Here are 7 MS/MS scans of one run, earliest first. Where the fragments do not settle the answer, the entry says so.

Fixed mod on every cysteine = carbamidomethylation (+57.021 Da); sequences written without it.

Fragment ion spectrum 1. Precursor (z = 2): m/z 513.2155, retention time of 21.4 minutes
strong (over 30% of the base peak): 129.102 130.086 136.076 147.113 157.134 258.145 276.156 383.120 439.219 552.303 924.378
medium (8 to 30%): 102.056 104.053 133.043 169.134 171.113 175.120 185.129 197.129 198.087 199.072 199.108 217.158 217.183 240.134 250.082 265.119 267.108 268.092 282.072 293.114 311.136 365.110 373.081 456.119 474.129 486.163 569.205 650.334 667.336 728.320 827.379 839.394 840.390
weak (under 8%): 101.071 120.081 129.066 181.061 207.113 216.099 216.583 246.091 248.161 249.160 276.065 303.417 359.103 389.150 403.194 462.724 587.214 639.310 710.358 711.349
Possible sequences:
  TN[Ammonia-loss]CDLYEK | 75%
  other | 25%
Labelled peaks:
  147.113 y1
  129.102 y1-H2O
  136.076 immonium Y
  130.086 y1-NH3
  258.145 y2-H2O
  439.219 y3
  276.156 y2
  924.378 y7
  552.303 y4
  474.129 b4
  373.081 internal N[Ammonia-loss]CD
  486.163 internal N[Ammonia-loss]CDL
  456.119 b4-H2O
  667.336 y5
  199.072 b2
  293.114 internal YE
  102.056 immonium E
  265.119 internal YE-CO
  133.043 immonium C(cam)
  569.205 b5-H2O
  181.061 b2-H2O
  587.214 b5
  359.103 b3
  276.065 internal CD
  389.150 internal CDL

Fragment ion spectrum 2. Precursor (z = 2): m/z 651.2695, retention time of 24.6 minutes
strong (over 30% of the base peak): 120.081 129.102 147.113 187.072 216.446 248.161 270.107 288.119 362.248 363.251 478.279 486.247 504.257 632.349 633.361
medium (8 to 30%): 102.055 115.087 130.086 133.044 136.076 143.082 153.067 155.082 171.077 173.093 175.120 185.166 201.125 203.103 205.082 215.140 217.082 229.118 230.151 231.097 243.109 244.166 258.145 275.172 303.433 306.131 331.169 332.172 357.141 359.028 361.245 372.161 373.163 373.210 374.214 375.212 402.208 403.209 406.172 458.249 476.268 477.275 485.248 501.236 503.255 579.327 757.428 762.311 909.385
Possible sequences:
  AADKDTCFSTEG | 99%
Modified residues: only the fixed ones
Explained intensity: 24%
Taxon: Mus musculus
Labelled peaks:
  187.072 y2-H2O
  288.119 y3-H2O
  120.081 immonium F
  762.311 b7
  102.055 immonium E
  143.082 b2
  909.385 b8
  205.082 y2
  115.087 a2
  133.044 immonium C(cam)
  306.131 y3
  501.236 b5

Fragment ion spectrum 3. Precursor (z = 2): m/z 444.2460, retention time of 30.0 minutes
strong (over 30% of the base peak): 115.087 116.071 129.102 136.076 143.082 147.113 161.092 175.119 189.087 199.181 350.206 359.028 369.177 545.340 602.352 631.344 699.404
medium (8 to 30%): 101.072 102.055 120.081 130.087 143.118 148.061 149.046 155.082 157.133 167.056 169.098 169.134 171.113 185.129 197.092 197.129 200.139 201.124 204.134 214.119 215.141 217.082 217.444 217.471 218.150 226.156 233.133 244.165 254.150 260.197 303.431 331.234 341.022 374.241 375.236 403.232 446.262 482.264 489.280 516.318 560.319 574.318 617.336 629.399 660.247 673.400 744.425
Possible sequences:
  STPGVDLAK | 99%
Modified residues: none
Explained intensity: 35%
Taxon: Mus musculus
Labelled peaks:
  350.206 y7^2
  129.102 y1-H2O
  699.404 y7
  147.113 y1
  161.092 a2
  189.087 b2
  602.352 y6
  369.177 internal PGVD
  130.087 y1-NH3
  218.150 y2
  331.234 y3
  482.264 internal PGVDL
  254.150 internal PGV
  446.262 y4
  201.124 y2-NH3
  200.139 y2-H2O

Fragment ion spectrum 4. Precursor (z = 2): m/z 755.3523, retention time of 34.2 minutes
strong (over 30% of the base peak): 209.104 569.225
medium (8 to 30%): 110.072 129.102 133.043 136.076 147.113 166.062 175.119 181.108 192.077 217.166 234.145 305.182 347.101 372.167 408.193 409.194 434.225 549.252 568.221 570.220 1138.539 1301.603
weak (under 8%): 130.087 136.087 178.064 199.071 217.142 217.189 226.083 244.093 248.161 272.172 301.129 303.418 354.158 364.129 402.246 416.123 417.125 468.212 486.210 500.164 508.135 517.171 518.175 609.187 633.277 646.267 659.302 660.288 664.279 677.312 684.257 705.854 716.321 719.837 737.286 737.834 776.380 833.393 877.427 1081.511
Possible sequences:
  AHYGGFTVQN[Deamidated]EASK | 99%
Modified residues: deamidation on N10
Explained intensity: 59%
Taxon: Mus musculus
Labelled peaks:
  209.104 b2
  372.167 b3
  181.108 a2
  136.076 immonium Y
  1301.603 y12
  434.225 y4
  129.102 y1-H2O
  1138.539 y11
  110.072 immonium H
  549.252 y5
  234.145 y2
  147.113 y1
  305.182 y3
  408.193 b8-H2O^2
  877.427 y8
  719.837 y13^2
  130.087 y1-NH3
  660.288 y6-NH3
  354.158 b3-H2O
  244.093 internal QN[Deamidated]
  659.302 y6-H2O
  677.312 y6
  633.277 b6
  776.380 y7
  833.393 b8
  486.210 b5
  301.129 internal HY
  1081.511 y10
  716.321 b7-H2O

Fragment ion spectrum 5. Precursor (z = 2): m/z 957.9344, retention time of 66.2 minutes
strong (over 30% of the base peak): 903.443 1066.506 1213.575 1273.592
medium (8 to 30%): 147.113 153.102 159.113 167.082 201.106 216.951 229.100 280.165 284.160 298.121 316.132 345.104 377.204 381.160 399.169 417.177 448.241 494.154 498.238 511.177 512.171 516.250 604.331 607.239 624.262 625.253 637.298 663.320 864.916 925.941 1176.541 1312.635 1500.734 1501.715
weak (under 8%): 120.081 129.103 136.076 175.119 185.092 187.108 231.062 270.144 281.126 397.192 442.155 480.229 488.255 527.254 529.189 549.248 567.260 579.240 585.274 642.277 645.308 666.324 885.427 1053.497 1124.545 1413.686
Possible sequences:
  DDNPSLPPFERPEAEAM | 90%
Modified residues: none
Explained intensity: 26%
Taxon: Mus musculus
Labelled peaks:
  1273.592 y11
  637.298 y11^2
  511.177 b5-H2O
  345.104 b3
  624.262 b6-H2O
  625.253 b6-NH3
  1176.541 y10
  512.171 b5-NH3
  529.189 b5
  642.277 b6
  231.062 b2
  120.081 immonium F
  442.155 b4

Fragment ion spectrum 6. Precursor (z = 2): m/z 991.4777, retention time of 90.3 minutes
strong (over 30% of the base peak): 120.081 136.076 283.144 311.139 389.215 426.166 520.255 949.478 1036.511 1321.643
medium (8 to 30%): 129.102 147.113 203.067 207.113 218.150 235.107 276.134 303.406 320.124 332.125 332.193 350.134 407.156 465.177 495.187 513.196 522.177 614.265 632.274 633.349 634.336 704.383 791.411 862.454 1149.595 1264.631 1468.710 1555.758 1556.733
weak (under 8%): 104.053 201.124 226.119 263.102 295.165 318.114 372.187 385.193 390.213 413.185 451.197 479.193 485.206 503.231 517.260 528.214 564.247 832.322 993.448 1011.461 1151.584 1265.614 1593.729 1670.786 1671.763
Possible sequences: no peptide assigned

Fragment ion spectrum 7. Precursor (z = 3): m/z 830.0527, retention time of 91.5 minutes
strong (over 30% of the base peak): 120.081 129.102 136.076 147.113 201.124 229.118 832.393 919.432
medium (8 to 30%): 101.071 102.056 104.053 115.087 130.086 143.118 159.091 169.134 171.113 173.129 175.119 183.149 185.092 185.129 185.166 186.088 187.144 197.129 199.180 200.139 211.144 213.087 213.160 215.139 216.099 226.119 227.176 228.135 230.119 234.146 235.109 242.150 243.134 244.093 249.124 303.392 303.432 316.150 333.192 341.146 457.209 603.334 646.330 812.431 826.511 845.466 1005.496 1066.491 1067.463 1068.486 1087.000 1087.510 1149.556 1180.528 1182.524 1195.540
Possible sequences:
  DLSPQDQFNLIEFSGEANQWK, carrying a sodium ion in place of a proton (+21.982 Da) at an undetermined site | 90%
Taxon: Mus musculus
Labelled peaks:
  201.124 a2
  120.081 immonium F
  229.118 b2
  919.432 y8
  832.393 y7
  147.113 y1
  129.102 y1-H2O
  1066.491 y9
  215.139 internal IE-CO
  226.119 internal PQ
  159.091 immonium W
  101.071 immonium Q
  333.192 y2
  1180.528 b10
  102.056 immonium E
  1195.540 y10
  1087.510 y18^2 13C
  130.086 y1-NH3
  646.330 y5
  199.180 internal LI-CO
  228.135 internal NL
  316.150 b3
  200.139 internal NL-CO
  227.176 internal LI
  243.134 internal IE
  185.092 internal SP
  186.088 internal AN
  1087.000 y18^2
  235.109 internal FS

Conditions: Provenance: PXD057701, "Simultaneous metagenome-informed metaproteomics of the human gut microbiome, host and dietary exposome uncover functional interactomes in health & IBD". Species in the dataset: Homo sapiens and Mus musculus. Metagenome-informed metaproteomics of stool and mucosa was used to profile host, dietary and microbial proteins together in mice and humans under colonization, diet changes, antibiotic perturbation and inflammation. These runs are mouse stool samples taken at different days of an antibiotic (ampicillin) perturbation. The protease here was trypsin. Fragmentation mode: HCD.